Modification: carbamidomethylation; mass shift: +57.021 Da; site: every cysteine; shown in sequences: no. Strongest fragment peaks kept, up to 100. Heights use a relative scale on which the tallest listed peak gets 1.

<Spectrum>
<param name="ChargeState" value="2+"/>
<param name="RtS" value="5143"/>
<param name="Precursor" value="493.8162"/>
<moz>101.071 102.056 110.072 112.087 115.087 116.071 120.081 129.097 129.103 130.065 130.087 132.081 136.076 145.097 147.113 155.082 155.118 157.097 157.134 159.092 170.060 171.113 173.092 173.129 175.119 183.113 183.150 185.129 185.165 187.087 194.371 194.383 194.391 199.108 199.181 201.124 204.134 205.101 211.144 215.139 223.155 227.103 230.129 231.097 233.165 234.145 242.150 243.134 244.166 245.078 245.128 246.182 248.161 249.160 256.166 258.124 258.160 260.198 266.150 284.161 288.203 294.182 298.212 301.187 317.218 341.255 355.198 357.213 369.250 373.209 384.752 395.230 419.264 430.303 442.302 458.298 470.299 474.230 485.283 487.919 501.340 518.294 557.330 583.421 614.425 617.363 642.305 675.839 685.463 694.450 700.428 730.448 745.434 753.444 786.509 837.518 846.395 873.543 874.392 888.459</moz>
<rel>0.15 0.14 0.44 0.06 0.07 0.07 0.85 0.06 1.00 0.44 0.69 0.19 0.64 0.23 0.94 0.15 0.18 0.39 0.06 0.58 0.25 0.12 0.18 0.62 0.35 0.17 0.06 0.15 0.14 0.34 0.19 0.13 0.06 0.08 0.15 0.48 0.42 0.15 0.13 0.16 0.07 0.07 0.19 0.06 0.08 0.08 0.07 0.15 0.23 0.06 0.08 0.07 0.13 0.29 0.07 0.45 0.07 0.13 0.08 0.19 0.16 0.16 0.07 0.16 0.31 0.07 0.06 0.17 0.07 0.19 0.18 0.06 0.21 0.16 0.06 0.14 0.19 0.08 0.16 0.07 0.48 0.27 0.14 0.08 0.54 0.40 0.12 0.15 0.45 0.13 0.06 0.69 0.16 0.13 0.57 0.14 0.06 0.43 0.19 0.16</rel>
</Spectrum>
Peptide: LSTALALIGK
Conf.: 99%
Monoisotopic mass: 985.6172 Da; Mass error: +0.7 ppm; Source protein: Glucosylceramide transporter ABCA12 (ABCA12, Q86UK0); Location: 2398-2407; Organism: Homo sapiens
Interpreted peaks: 129.10 -> y1-H2O | 147.11 -> y1 | 130.09 -> y1-NH3 | 173.13 -> a2 | 786.51 -> y8 | 614.43 -> y6 | 201.12 -> b2 | 501.34 -> y5 | 685.46 -> y7 | 873.54 -> y9 | 204.13 -> y2 | 317.22 -> y3 | 284.16 -> b3-H2O | 373.21 -> b4 | 384.75 -> y8-H2O^2 | 183.11 -> b2-H2O | 357.21 -> internal-TALA | 430.30 -> y4 | 557.33 -> b6 | 256.17 -> internal-ALA | 298.21 -> internal-LAL | 369.25 -> internal-ALAL | 355.20 -> b4-H2O

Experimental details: The sample was obtained from Homo sapiens. Sample details: material: saliva; clinical group: healthy; fraction: 1. The sample was digested using trypsin. Fragmented by HCD.